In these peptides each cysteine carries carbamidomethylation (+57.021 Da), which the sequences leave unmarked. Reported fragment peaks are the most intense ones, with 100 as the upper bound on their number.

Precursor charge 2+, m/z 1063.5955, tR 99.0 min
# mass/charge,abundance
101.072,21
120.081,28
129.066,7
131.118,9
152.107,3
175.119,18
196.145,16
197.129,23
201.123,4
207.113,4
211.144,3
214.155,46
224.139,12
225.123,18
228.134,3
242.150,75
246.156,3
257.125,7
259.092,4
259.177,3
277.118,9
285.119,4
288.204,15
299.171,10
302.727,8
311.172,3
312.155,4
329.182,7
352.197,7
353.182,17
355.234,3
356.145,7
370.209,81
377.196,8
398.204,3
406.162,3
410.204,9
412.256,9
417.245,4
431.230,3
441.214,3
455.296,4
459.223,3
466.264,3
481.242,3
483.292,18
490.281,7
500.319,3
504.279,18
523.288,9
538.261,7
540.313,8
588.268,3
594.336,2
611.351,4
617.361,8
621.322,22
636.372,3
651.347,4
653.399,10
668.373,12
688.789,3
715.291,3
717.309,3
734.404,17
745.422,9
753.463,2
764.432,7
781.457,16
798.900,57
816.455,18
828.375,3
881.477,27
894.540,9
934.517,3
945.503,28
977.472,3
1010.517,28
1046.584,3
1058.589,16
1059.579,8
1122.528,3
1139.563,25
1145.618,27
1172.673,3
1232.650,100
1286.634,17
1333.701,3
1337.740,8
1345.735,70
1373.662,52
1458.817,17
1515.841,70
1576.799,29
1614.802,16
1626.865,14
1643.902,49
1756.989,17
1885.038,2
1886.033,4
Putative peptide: LQQIQGLISSIEAQLSELR - 0.99
Modified residues: none
Elemental formula: C92H160N26O31
Theoretical neutral mass: 2125.1743 Da
Intensity explained: 62%
Backbone bonds with an ion: 17 of 18
From protein: Keratin, type I cytoskeletal 13 (KRT13, P13646)
Species: Homo sapiens
Observed mass: 2125.176 Da
Peak labels: y1 at 175.119, y2 at 288.204, y3 at 417.245, y4 at 504.279, y5 at 617.361, y6 at 745.422, y7 at 816.455, y8 at 945.503, y9 at 1058.589, y10 at 1145.618, y11 at 1232.650, y12 at 1345.735, y13 at 1458.817, y14 at 1515.841, y15 at 1643.902, y16 at 1756.989, y17 at 1885.038, b2 at 242.150, b3 at 370.209, b4 at 483.292, b5 at 611.351, b6 at 668.373, b7 at 781.457, b8 at 894.540, y15-NH3 at 1626.865, y17-NH3²⁺ at 934.517, b2-H2O at 224.139, b2-NH3 at 225.123, b3-H2O at 352.197, b3-NH3 at 353.182, b4-NH3 at 466.264, b6-NH3 at 651.347, b7-NH3 at 764.432, a2 at 214.155, a4 at 455.296, a7 at 753.463, internal IS at 201.123, internal QQ at 257.125, internal IQG at 299.171, internal QLS-H2O at 311.172, internal QLS at 329.182, internal IQGL at 412.256, immonium Q at 101.072, y17 isotope at 1886.033

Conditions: Biological source: Homo sapiens. Sample conditions: material: saliva; clinical group: healthy; fraction: 3. Peptide fragmentation: HCD.